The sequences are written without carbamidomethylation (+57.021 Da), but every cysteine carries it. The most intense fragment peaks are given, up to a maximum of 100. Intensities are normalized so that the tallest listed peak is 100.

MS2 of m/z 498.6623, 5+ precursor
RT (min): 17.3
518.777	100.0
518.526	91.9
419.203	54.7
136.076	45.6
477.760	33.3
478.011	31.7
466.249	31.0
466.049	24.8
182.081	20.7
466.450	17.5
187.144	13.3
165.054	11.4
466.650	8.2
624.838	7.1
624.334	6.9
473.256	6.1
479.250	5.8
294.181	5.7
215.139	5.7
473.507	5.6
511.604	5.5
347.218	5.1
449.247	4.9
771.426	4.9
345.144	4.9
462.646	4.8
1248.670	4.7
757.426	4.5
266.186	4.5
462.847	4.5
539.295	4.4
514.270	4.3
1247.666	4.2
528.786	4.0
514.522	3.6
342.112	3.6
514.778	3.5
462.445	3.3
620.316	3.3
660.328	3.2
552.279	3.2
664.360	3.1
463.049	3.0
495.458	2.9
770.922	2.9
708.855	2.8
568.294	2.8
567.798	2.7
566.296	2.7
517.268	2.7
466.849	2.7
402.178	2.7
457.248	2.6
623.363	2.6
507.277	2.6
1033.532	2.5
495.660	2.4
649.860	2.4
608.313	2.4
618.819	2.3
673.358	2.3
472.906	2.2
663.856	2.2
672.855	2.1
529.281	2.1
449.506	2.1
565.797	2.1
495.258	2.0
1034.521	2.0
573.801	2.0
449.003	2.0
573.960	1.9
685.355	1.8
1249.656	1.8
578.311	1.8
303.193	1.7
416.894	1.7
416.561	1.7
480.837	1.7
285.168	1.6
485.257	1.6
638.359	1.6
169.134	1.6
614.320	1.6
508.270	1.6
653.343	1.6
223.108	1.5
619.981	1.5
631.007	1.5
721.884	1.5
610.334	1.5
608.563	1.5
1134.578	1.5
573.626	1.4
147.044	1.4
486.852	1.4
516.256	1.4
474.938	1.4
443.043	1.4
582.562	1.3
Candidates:
#1 RFDPVRGEVPPRYPRDVRDY (0.90)
Error: +1.1 ppm
Bonds covered: 8 of 19
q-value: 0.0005
Precursor neutral mass: 2488.275 Da
Fragment ions: 419.203 [b3] | 136.076 [Y immonium] | 182.081 [y1] | 479.250 [b8²⁺] | 294.181 [VPP internal] | 511.604 [y12³⁺] | 771.426 [b6] | 539.295 [PVRGE internal] | 528.786 [b9²⁺] | 620.316 [y9²⁺] | 660.328 [y10-NH3²⁺] | 552.279 [y4] | 495.458 [precursor-NH3⁵⁺ iso1] | 708.855 [y11-NH3²⁺] | 402.178 [b3-NH3] | 495.660 [precursor-NH3⁵⁺ iso2] | 495.258 [precursor-NH3⁵⁺] | 573.960 [y14³⁺ iso1] | 638.359 [PVRGEV internal] | 573.626 [y14³⁺] | 516.256 [b4]

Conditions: The protein sample was treated with chymotrypsin for digestion. The fragmentation method was HCD, and the measurements were made on Q Exactive.